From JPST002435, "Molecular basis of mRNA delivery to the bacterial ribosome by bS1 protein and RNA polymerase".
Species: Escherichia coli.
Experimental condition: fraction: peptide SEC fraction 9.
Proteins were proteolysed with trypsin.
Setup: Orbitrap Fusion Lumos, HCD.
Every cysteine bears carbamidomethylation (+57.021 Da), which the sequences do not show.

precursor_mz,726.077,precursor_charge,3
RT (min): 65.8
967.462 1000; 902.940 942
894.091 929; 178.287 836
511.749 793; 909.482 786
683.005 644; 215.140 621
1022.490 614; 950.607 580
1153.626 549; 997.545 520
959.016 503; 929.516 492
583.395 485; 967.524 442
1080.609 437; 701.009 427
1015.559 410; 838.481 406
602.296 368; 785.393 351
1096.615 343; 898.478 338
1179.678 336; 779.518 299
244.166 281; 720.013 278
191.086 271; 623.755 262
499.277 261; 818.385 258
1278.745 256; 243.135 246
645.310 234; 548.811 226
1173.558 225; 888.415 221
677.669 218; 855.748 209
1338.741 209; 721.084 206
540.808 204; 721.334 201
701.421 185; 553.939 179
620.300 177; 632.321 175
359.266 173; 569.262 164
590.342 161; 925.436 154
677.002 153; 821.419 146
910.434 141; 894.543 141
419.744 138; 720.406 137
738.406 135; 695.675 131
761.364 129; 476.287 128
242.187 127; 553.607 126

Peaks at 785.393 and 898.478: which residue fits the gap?
Delta = 113.085; match: leucine or isoleucine (L/I) (residue mass 113.084).

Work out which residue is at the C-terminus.
K, lysine.

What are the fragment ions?
359.266 y3+ | 701.421 y6+ | 838.481 y7+ | 419.744 y7++ | 967.524 y8+ | 1080.609 y9+ | 540.808 y9++ | 1179.678 y10+ | 590.342 y10++ | 1278.745 y11+ | 785.393 b7+ | 898.478 b8+ | 997.545 b9+ | 499.277 b9++ | 1096.615 b10+ | 548.811 b10++ | 1338.741 b12+ | 738.406 b13++ | 909.482 b16++ | 959.016 b17++ | 1015.559 b18++ | 242.187 y2-H2O+ | 720.406 parent-NH3+++

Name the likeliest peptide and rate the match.
1) LRDQGNTIVVIEHNLDVIK [99%]